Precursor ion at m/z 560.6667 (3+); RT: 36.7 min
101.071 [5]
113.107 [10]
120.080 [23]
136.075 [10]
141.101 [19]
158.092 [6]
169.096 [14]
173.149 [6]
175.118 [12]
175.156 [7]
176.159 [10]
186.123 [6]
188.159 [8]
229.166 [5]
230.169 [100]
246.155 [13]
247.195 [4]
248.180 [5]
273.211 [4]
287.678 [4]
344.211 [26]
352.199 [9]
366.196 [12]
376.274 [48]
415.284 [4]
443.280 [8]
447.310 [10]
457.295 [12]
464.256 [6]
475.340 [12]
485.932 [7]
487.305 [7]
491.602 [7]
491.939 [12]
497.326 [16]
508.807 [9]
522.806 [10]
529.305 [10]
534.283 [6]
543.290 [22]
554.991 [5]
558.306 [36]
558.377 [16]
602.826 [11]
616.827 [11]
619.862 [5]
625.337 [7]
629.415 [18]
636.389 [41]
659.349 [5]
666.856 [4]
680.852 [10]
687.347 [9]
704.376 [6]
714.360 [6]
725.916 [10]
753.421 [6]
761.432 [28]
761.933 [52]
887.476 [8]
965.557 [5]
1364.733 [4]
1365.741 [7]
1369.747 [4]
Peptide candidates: {"[TMT6plex]-NVDEK[TMT6plex]PYK[TMT6plex]": "confident"}
Elemental formula: C68[13C]12H129N14[15N]3O21
Calculated mass: 1678.9863 Da
Bond coverage: 6 of 7
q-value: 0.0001
Residues the ladder does not order: P6-Y7
Marked peaks:
136.075  immonium Y
230.169  tag ion
344.211  b1+
376.274  y1+
415.284  a2+
443.280  b2+
497.326  y4++
522.806  b5++
554.991  parent-NH3+++
558.306  b3+
636.389  y3+
659.349  a4+
687.347  b4+

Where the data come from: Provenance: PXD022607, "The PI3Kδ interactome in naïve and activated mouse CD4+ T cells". Material from Mus musculus was analysed. Conditions of this sample: material: CD4+ T cell blasts; extract: streptavidin affinity purification; mixed: p110δ-AviTag vs control pull-down, unstimulated vs TCR-stimulated. Digestion was done with trypsin. Instrument = Q Exactive Plus; fragmentation = HCD.